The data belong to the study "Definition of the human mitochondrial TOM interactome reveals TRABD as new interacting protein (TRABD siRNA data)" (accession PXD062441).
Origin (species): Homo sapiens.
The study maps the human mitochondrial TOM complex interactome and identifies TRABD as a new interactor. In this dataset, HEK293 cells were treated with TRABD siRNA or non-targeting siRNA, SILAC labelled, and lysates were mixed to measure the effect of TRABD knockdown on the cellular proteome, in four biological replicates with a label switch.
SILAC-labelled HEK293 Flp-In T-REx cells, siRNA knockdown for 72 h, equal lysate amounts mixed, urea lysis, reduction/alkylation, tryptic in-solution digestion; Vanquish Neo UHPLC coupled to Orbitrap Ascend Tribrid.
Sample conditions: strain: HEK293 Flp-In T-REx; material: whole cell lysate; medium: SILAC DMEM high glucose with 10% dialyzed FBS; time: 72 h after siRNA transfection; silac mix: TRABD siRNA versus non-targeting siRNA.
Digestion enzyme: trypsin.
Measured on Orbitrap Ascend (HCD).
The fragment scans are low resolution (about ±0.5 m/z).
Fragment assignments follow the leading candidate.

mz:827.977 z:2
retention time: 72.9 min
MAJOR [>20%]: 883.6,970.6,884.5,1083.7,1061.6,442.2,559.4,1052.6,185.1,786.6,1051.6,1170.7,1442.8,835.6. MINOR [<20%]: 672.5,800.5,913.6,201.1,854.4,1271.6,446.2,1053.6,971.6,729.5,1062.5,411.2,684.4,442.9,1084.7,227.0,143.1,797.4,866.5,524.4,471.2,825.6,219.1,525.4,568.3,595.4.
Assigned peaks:
y1	185.1
y3	446.2
y4	559.4
y5	672.5
y6	800.5
y7	913.6
y9	1083.7
y10	1170.7
y11	1271.6
y13	1442.8
y12-H2O^2+	684.4
y9 iso1	1084.7
Likeliest peptide: VLGNTSGLLQLLFNR[+10.0083]
Est. probability: 0.99
Other contenders: none found
Mods: a heavy SILAC label on R15; Chemical formula: C68[13C]6H125N17[15N]4O21; Monoisotopic mass: 1653.9442 Da; Share of listed intensity explained: 30%; Bonds covered: 10 of 14; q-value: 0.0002; Protein's organism: Homo sapiens; Neutral mass: 1653.939 Da; Order not fixed by the main ion series: V1-L2, G3-N4, G7-L8, F13-N14